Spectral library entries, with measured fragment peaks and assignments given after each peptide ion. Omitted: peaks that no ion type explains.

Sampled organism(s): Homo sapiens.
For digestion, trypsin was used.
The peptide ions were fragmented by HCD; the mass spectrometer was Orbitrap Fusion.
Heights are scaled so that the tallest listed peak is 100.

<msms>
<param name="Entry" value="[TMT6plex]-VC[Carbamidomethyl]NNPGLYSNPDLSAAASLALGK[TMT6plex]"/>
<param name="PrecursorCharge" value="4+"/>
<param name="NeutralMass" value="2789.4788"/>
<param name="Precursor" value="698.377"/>
<mzs>136.08 155.08 173.13 185.09 201.12 202.08 212.10 213.09 230.11 230.17 268.17 272.16 326.17 329.24 376.28 433.30 489.27 546.38 555.28 603.31 617.42 689.35 700.33 717.35 730.51 817.54 854.41 871.43 888.57 956.52 984.51 1117.68 1147.58 1234.61 1331.62</mzs>
<intensities>32 6 3 3 5 3 7 16 4 17 5 3 7 4 21 100 6 46 3 10 36 6 3 52 4 6 4 39 7 8 29 4 10 4 4</intensities>
<annotation>"immonium Y" "internal PG" "internal LS-CO" "internal PD-CO" "internal LS" "internal SN" "internal NP" "internal PD" "internal SAA" "whole tag" "internal PGL" "internal LSA" "internal PDL" "b1" "y1" "y2" "b2" "y3" "internal PDLSAA" "b3" "y4" "a4" "b4-NH3" "b4" "y5" "y6" "b6-NH3" "b6" "y7" "a7" "b7" "y10" "b8" "b9" "b10-NH3"</annotation>
</msms>
Certainty: firm

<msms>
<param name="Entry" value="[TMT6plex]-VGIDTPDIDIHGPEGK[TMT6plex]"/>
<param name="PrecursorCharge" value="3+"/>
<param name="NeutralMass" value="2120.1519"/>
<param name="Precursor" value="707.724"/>
<mzs>155.08 167.09 195.09 213.09 223.16 229.12 230.17 251.15 284.12 301.24 308.17 329.24 330.20 358.71 376.27 386.26 418.23 427.24 433.30 441.20 471.35 483.78 499.34 544.33 562.34 614.37 659.39 687.42 697.40 698.40 703.38 703.88 715.42 716.41 853.47 927.50 966.55 1040.57 1081.58 1137.60 1155.61 1240.69 1268.69</mzs>
<intensities>2 4 19 10 3 2 28 9 2 6 4 8 3 2 7 6 2 26 26 18 4 3 8 3 8 40 42 3 3 3 2 3 34 100 16 32 2 5 2 2 61 3 14</intensities>
<annotation>"internal GP" "internal HG-CO" "internal HG" "internal PD" "internal IH-CO" "internal ID" "whole tag" "internal IH" "internal GPE" "a1" "internal IHG" "b1" "y4 2+" "y5 2+" "y1" "b2" "y6-H2O 2+" "y6 2+" "y2" "internal PDID" "a3" "y7 2+" "b3" "y3-H2O" "y3" "b4" "y4" "a5" "b5-H2O" "y5-H2O" "b11 2+" "y11 2+" "b5" "y5" "y6" "b7" "y7" "b8" "y8" "b9-H2O" "b9" "a10" "b10"</annotation>
</msms>
Certainty: firm

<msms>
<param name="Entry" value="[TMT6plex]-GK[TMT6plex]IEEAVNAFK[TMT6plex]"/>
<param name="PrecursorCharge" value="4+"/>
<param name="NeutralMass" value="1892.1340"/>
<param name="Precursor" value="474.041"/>
<mzs>120.08 158.09 171.11 186.09 214.12 230.17 322.73 376.27 379.27 443.79 508.31 523.34 534.83 543.83 593.37 594.38 650.38 685.90 691.40 708.42 1086.66</mzs>
<intensities>44 6 2 4 3 28 3 89 7 27 100 39 6 80 23 16 18 2 3 11 3</intensities>
<annotation>"immonium F" "internal NA-CO" "internal AV" "internal NA" "internal VN" "whole tag" "b2 2+" "y1" "b3 2+" "b4 2+" "b5 2+" "y2" "b6-H2O 2+" "b6 2+" "b7 2+" "y3" "b8 2+" "b9 2+" "y4-NH3" "y4" "b6"</annotation>
</msms>
Certainty: firm

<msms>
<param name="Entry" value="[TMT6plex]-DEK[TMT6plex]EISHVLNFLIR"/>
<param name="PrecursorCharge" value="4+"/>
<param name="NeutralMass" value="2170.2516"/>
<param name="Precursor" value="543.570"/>
<mzs>120.08 175.12 228.13 230.17 262.12 271.18 288.20 345.20 375.20 401.29 416.25 466.27 480.77 537.32 571.83 580.83 640.36 645.37 649.36 662.40 775.48 874.55</mzs>
<intensities>100 27 8 22 5 7 6 7 12 5 9 5 54 35 45 89 5 7 22 37 44 12</intensities>
<annotation>"immonium F" "y1" "internal LN" "whole tag" "internal NF" "y2-NH3" "y2" "b1" "internal LNF" "y3" "b3 2+" "b8 3+" "b4 2+" "b5 2+" "b6-H2O 2+" "b6 2+" "b7-H2O 2+" "y5-NH3" "b7 2+" "y5" "y6" "y7"</annotation>
</msms>
Certainty: firm

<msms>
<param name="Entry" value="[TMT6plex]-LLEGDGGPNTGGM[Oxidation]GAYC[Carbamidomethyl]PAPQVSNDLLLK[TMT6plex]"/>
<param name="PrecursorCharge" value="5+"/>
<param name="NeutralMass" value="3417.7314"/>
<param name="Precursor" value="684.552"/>
<mzs>133.04 136.08 198.12 212.10 226.12 230.17 317.11 325.19 329.13 343.25 376.27 394.21 412.22 456.34 489.36 585.38 602.44 641.29 678.40 715.53 757.43 814.45 843.47 853.46 871.47 944.59 1031.63 1082.56 1130.70</mzs>
<intensities>28 44 7 7 42 31 8 22 9 12 90 6 6 15 100 13 43 23 7 12 21 15 6 9 50 6 15 18 7</intensities>
<annotation>"immonium C(cam)" "immonium Y" "internal PQ-CO" "internal PN" "internal PQ" "whole tag" "internal SND" "internal PQV" "internal C[Carbamidomethyl]PA" "b1" "y1" "internal PAPQ" "internal PQVS" "b2" "y2" "b3" "y3" "internal PQVSND" "y10 2+" "y4" "b5" "b6" "a7" "b7-H2O" "b7" "y6" "y7" "b9" "y8"</annotation>
</msms>
Certainty: firm

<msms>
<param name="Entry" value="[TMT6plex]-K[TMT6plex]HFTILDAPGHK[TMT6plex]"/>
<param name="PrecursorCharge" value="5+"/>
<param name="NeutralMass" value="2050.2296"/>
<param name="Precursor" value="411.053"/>
<mzs>120.08 155.08 199.18 227.17 229.12 230.17 242.17 257.17 285.68 291.19 294.22 324.87 325.21 334.21 362.75 369.72 376.27 427.24 436.28 477.80 483.78 486.80 543.35 570.36 657.40 667.41</mzs>
<intensities>48 4 5 3 6 34 7 35 11 3 12 9 11 53 66 10 100 7 19 12 7 33 6 15 4 13</intensities>
<annotation>"immonium F" "internal PG" "internal IL-CO" "internal IL" "internal LD" "whole tag" "b2 3+" "y2 2+" "y3 2+" "b3 3+" "b1 2+" "b4 3+" "b4 3+ M+1" "y4 2+" "b2 2+" "y5 2+" "y1" "y6 2+" "b3 2+" "b4-H2O 2+" "y7 2+" "b4 2+" "b5 2+" "y3" "b7 2+" "y4"</annotation>
</msms>
Certainty: firm